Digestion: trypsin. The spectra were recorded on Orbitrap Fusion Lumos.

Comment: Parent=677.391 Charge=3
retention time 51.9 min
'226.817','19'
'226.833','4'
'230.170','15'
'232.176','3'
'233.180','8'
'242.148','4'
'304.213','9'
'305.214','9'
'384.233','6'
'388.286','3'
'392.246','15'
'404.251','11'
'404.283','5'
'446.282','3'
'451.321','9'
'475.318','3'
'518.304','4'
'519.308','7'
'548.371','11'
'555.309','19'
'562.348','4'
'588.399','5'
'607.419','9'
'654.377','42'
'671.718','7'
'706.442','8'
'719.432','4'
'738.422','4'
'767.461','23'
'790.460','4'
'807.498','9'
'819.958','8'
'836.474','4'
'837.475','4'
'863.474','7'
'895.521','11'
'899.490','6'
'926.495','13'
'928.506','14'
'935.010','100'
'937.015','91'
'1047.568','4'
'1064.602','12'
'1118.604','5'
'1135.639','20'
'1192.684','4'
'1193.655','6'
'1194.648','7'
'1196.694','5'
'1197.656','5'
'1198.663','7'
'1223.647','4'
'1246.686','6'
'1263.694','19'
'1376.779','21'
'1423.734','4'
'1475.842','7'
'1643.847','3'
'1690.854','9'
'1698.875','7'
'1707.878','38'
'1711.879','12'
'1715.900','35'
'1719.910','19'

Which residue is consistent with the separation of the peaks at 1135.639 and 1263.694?
The gap comes to 128.055. The residue that fits is glutamine (Q), residue mass 128.059.

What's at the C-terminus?
R, arginine.

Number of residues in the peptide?
It contains 12 residues.

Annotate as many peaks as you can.
607.419 y2; 304.213 y2^2+; 807.498 y4; 404.251 y4^2+; 1064.602 y6; 1135.639 y7; 1263.694 y8; 1376.779 y9; 1475.842 y10; 738.422 y10^2+; 819.958 y11^2+; 392.246 b1; 555.309 b2; 654.377 b3; 767.461 b4; 895.521 b5; 1223.647 b8; 1423.734 b10; 719.432 y3-NH3; 1047.568 y6-NH3; 1118.604 y7-NH3; 671.718 parent-NH3^3+; 305.214 whole tag

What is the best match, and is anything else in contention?
(tmtpro)-SYVLQAQEAEK(tmtpro)R
Confidence: 0.99
Alternatives: none close

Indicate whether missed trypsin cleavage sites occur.
No cut occurred after K11, so the count is 1.

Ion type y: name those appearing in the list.
y2, y4, y6, y7, y8, y9, y10 and y11.

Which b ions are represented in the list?
b1, b2, b3, b4, b5, b8 and b10.